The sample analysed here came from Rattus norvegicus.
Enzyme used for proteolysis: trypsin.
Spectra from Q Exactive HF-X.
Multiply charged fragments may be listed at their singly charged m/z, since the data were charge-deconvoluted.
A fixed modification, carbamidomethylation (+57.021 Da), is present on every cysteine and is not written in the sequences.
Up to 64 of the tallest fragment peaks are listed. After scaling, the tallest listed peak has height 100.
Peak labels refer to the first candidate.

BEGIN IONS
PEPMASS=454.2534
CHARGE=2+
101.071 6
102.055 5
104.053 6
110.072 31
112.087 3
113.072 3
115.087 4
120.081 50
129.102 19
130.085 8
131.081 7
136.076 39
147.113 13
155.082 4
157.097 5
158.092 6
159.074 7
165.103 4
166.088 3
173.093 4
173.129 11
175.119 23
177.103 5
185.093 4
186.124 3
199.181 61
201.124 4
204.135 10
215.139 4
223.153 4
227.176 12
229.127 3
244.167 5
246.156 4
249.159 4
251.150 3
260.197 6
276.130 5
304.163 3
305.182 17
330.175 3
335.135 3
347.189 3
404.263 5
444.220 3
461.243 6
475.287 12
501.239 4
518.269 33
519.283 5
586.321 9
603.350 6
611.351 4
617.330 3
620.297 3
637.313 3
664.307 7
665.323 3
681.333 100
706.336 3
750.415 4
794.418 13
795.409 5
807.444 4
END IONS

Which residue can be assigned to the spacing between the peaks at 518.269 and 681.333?
Here the gap is 163.064, a match for tyrosine (Y) with its residue mass of 163.063.

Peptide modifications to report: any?
No modifications to list.

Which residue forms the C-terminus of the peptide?
Residue: arginine (R).

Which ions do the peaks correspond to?
y6 = 681.333; a2 = 199.181; imm Y = 136.076; y5 = 518.269; y1 = 175.119; y7 = 794.418; b2 = 227.176; y6-NH3 = 664.307; y1-NH3 = 158.092; y4 = 461.243; TA internal = 173.093; y5-NH3 = 501.239; y2 = 246.156; TA-H2O internal = 155.082; y2-NH3 = 229.127; imm R-NH3 = 112.087; y3-NH3 = 330.175; y4-NH3 = 444.220; YGN internal = 335.135

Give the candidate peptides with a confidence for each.
LLYGNTAR
Chance of being right: 0.99
Other contenders: none

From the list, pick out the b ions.
b2.

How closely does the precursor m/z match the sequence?
Since the calculated m/z is 454.2534, the error works out to -0.1 ppm.

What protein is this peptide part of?
Large ribosomal subunit protein mL37 (Mrpl37, Q6AXT0), residues 327 to 334.

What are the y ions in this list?
y1, y2, y4, y5, y6 and y7.